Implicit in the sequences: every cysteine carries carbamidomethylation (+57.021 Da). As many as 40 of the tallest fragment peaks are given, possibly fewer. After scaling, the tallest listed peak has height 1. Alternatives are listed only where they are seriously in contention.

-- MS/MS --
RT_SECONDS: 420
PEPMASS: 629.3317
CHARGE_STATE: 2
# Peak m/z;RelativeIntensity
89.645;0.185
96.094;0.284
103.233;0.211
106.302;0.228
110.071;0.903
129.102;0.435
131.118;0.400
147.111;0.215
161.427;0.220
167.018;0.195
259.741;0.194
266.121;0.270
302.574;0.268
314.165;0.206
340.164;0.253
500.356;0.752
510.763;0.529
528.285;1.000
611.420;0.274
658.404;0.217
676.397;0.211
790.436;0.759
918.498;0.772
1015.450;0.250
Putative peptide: TTHQNTISTVR (prob. 90%)
Cleavages seen: 4 of 10
Species: Aspergillus brasiliensis
Neutral mass: 1256.649 Da
Order not fixed by the main ion series: T6-R11
Peak labels: y6 (676.397) | y7 +N (790.436) | y8 +Q (918.498) | y9 2+ +H (528.285) | b3 +TTH (340.164) | imm H (110.071)

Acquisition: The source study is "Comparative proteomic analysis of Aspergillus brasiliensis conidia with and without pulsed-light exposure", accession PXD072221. Sample source (organism): Aspergillus brasiliensis CBS 101740. Recorded for this sample: strain: CBS 101740; material: conidia; treatment: pulsed light; dose: 1.24 J/cm2. The proteins were cleaved with trypsin. Run on Q Exactive HF.